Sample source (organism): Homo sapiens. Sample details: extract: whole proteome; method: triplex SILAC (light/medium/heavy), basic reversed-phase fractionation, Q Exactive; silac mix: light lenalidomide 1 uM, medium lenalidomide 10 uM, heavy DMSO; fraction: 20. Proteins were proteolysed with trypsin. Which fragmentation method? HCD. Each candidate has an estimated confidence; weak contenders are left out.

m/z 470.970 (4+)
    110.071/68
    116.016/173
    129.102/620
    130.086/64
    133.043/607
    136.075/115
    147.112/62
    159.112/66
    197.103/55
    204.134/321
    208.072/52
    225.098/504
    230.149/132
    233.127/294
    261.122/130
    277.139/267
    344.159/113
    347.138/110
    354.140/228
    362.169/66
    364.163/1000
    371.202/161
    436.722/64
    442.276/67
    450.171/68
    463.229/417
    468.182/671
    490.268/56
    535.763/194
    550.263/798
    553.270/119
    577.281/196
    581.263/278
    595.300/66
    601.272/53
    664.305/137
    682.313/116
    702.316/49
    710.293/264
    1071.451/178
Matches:
1. SHEGGITKPYTC(cam)SVC(cam)GK 99%
Elemental formula: C78H125N23O27S2
Monoisotopic mass: 1879.8557 Da
Explained intensity: 88%
Taxon: Homo sapiens
Stretches of unproven order: S1-H2, P9-Y10
Ion assignments: 147.112 y1; 204.134 y2; 364.163 y3; 463.229 y4; 550.263 y5; 710.293 y6; 1071.451 y9; 225.098 b2; 354.140 b3; 468.182 b5; 581.263 b6; 682.313 b7; 535.763 b10^2+; 129.102 y1-H2O; 130.086 y1-NH3; 347.138 y3-NH3; 450.171 b5-H2O; 664.305 b7-H2O; 577.281 b11-H2O^2+; 197.103 a2; 553.270 a6; 230.149 int TK; 233.127 int PY-CO; 261.122 int PY; 344.159 int PYT-H2O; 362.169 int PYT; 110.071 imm(H); 133.043 imm(C(cam)); 136.075 imm(Y)